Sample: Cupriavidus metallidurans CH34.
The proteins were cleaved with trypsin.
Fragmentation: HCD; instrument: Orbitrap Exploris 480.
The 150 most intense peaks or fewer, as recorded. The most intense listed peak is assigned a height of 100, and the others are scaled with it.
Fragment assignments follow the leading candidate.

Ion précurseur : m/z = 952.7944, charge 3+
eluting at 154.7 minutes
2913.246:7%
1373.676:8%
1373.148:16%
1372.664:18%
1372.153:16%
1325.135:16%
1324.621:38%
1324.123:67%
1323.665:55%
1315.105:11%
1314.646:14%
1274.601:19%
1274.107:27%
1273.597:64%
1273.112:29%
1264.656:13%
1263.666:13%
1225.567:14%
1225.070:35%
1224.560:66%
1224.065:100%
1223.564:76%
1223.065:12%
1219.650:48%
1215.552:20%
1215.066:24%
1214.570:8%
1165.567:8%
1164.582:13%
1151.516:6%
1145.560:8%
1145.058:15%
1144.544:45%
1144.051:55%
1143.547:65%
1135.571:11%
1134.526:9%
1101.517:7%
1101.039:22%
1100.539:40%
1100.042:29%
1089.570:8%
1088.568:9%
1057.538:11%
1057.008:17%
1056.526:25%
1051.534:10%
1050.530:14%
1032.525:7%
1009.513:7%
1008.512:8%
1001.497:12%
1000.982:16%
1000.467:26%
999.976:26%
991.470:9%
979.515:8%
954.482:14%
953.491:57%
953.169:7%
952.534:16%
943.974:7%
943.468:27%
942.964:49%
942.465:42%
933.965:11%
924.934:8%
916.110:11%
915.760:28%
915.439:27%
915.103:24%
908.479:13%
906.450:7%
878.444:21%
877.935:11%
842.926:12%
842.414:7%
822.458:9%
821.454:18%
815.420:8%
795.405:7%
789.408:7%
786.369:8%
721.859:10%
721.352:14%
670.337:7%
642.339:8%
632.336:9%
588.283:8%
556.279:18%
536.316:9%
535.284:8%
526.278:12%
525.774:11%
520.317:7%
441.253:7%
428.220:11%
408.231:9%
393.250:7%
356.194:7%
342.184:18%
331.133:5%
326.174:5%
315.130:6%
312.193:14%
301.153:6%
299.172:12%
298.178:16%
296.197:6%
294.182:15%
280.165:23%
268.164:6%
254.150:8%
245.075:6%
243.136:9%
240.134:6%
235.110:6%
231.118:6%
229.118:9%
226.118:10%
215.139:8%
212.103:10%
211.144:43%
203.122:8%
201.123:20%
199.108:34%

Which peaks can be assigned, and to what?
y4 (536.32), y6 (821.45), y8 (1050.53), y8^2+ (525.77), y9 (1165.57), y11^2+ (721.35), y13^2+ (842.41), y14^2+ (877.94), y15^2+ (942.47), y16^2+ (999.98), y17^2+ (1056.53), y18^2+ (1100.04), y19^2+ (1143.55), y20^2+ (1223.56), y21^2+ (1273.11), y23^2+ (1372.15), y23^3+ (915.10), b2 (211.14), b3 (312.19), y8-H2O (1032.53), y15-NH3^2+ (933.97), y16-NH3^2+ (991.47), y19-H2O^2+ (1134.53), y20-H2O^2+ (1214.57), y20-NH3^2+ (1215.07), y22-NH3^2+ (1315.11), b3-H2O (294.18), b4-H2O (393.25), internal-PTV-H2O (280.17), internal-PTV (298.18), y8^2+ iso1 (526.28), y11^2+ iso1 (721.86), y6 iso1 (822.46), y14^2+ iso1 (878.44), y23^3+ iso1 (915.44), y15^2+ iso1 (942.96), y15^2+ iso2 (943.47), y15^2+ iso3 (943.97), y8 iso1 (1051.53), y18^2+ iso1 (1100.54), y18^2+ iso2 (1101.04), y19^2+ iso1 (1144.05), y19^2+ iso2 (1144.54), y20^2+ iso1 (1224.07), y20^2+ iso2 (1224.56), y20^2+ iso3 (1225.07), y23^2+ iso1 (1372.66)

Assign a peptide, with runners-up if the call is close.
IPTVC[+57.0215]SSLDQ[+0.9840]ALEYLDNDREFLTR (0.85)